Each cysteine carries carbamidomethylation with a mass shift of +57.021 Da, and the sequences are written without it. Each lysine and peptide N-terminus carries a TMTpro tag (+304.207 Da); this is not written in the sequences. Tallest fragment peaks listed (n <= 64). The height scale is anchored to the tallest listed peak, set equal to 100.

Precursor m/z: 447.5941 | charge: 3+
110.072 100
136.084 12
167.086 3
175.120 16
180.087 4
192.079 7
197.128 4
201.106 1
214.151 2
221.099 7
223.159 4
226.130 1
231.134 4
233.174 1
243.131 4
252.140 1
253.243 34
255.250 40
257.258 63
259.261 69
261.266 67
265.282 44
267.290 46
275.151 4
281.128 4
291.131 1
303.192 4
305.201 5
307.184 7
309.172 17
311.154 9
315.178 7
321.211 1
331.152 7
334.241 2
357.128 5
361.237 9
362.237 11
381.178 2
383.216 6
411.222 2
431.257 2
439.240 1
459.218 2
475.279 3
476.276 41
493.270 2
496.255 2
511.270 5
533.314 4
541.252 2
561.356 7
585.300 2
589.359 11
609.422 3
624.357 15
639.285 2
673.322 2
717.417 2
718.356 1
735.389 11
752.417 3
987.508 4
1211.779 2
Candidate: GNIQLQAHR [confident, 99%]
Mods: only the fixed ones
Calculated mass: 1339.7645 Da
Explained intensity: 29%
Bonds covered: 7 of 8
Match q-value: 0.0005
Neutral mass: 1339.760 Da
Order not shown by the fragments: A7-H8
Assignments: 175.12 y1, 383.22 y3, 511.27 y4, 624.36 y5, 752.42 y6, 362.24 b1, 476.28 b2, 589.36 b3, 717.42 b4, 735.39 y6-NH3, 334.24 a1, 110.07 H immonium

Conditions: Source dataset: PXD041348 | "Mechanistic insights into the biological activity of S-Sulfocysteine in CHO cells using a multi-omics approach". The origin of the sample is Cricetulus griseus. Recorded for this sample: run type: fraction series; strain: CHO-K1 GS; material: cells; extract: tryptic peptides, high pH reversed-phase fraction; fraction: fraction 3. Cleaved with trypsin. Source instrument: timsTOF Pro.